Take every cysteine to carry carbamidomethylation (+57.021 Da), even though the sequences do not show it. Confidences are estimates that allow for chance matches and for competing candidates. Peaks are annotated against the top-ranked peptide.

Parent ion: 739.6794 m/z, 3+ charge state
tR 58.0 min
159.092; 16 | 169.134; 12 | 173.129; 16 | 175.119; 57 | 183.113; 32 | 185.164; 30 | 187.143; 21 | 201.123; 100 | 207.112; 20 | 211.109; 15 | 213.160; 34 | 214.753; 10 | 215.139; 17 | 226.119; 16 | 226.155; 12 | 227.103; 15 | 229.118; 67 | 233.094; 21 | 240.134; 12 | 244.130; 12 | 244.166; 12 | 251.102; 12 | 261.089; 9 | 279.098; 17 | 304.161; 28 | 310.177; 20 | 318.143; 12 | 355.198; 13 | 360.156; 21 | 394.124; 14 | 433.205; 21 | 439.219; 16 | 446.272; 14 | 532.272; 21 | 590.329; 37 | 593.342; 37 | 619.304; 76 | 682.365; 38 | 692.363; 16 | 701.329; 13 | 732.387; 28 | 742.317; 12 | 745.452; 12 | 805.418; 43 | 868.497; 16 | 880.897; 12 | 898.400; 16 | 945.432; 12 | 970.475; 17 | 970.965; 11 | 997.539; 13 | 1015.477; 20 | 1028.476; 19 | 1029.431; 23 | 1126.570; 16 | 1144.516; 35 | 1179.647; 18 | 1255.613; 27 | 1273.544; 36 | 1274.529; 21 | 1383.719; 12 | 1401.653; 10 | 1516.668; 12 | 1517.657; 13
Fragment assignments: 175.12 [y1]; 304.16 [y2]; 433.21 [y3]; 532.27 [y4]; 619.30 [y5]; 732.39 [y6]; 1015.48 [y9]; 1144.52 [y10]; 1273.54 [y11]; 1401.65 [y12]; 701.33 [y12++]; 1516.67 [y13]; 880.90 [y15++]; 945.43 [y16++]; 229.12 [b2]; 211.11 [b2-H2O]; 310.18 [b3-H2O]; 439.22 [b4-H2O]; 201.12 [a2]; 233.09 [int(EM-CO)]; 244.13 [int(DK)]; 261.09 [int(EM)]; 360.16 [int(VEM)]
Best hit: EVVEMLDKEEN(-nh3)GELSVEER - medium

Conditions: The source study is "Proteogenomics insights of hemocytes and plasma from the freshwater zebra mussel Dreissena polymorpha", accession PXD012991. Derived from Dreissena polymorpha. The protease used was trypsin. Which instrument? Q Exactive.